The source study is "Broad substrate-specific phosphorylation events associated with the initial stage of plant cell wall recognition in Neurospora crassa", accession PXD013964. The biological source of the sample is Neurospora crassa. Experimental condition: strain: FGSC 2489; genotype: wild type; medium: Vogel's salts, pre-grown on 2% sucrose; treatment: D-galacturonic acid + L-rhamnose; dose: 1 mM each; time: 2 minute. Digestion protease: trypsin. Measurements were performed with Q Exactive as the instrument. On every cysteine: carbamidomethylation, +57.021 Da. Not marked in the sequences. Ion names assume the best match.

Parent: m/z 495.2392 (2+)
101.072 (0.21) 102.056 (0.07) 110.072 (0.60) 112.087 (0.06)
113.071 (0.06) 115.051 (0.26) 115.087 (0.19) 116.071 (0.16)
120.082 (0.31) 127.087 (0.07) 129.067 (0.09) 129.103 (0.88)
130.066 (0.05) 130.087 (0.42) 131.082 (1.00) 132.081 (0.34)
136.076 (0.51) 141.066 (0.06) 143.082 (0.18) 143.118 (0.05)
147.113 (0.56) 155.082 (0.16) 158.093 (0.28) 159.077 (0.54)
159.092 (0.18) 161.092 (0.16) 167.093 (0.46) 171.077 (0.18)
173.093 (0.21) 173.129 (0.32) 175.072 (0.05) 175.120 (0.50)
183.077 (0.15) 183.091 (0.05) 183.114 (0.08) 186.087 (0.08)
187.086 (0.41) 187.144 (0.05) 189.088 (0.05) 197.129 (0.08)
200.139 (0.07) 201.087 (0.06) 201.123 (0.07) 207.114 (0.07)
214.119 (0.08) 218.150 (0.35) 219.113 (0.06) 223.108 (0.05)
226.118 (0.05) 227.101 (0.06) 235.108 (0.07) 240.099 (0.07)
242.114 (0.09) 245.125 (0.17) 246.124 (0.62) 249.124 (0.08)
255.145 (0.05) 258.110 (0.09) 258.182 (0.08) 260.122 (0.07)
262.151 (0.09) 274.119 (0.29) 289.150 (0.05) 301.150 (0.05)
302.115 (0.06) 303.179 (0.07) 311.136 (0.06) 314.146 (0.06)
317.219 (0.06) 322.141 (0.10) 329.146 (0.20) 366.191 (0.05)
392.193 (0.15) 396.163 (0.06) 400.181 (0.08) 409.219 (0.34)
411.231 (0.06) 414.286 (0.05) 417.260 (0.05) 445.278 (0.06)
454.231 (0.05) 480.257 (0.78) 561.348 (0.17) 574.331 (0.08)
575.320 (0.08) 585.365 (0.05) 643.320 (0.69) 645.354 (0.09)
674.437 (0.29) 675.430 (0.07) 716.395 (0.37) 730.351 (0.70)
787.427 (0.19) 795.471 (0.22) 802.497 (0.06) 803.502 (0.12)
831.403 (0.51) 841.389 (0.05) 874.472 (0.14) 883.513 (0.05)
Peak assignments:
y1 +R	175.120
y2 +S	262.151
y3 +F	409.219
y4 +A	480.257
y5 +Y	643.320
y6 +S	730.351
y7 +T	831.403
b2 +SA	159.077
b3 +T	260.122
y1-NH3	158.093
y2-NH3	245.125
y3-NH3	392.193
b2-H2O	141.066
b3-H2O	242.114
b4-H2O	329.146
a2	131.082
int SYA	322.141
imm(R-NH3)	112.087
imm(F)	120.082
imm(Y)	136.076
Top candidate: SATSYAFSR (99%)
Modified residues: none; Formula: C43H64N12O15; Calculated mass: 988.4614 Da; Error: +2.5 ppm; Backbone bonds with an ion: 7 of 8; Protein: Vesicular-fusion protein SEC18 (NCU03387, Q1K5G2); Protein positions: 554-562; Species: Neurospora crassa; Order not fixed by the main ion series: S1-A2